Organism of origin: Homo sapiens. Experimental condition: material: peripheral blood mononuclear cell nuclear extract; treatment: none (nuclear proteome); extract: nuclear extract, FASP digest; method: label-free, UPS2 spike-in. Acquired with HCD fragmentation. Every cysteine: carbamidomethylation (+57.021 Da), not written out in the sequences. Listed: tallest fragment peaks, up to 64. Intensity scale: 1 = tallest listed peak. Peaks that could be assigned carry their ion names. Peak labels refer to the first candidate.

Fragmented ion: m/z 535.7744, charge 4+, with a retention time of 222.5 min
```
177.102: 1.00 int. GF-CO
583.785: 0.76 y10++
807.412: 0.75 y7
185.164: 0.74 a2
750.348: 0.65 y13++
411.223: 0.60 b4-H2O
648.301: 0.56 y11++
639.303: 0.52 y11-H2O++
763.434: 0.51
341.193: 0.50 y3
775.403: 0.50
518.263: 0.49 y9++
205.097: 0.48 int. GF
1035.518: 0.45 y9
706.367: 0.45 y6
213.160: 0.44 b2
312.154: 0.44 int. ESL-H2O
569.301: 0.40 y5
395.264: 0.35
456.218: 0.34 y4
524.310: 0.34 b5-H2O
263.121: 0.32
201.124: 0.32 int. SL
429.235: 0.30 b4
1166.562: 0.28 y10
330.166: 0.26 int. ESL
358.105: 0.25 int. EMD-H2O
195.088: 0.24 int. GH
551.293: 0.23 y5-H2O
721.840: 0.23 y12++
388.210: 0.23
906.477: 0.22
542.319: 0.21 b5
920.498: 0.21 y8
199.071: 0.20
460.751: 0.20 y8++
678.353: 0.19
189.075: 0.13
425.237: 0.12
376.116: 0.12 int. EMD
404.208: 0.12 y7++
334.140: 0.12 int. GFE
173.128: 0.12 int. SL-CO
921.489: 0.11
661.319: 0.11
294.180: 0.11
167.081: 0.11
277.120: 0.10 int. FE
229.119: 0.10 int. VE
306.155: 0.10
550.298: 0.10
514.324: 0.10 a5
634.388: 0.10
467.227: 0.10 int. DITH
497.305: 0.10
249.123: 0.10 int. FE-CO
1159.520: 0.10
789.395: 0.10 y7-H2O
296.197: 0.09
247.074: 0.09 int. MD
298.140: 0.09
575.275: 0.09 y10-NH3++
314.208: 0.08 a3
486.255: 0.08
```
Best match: LVESLVGFEMDITHLDGHK
Estimated probability: 99%
Mods: none
Molecular formula: C95H150N24O30S
Calculated monoisotopic mass: 2139.0670 Da
Source protein: DnaJ homolog subfamily B member 11 (DNAJB11, Q9UBS4)
Location: 266-284
Taxon: Homo sapiens
Residues the ladder does not order: L1-V2, E3-S4, G17-K19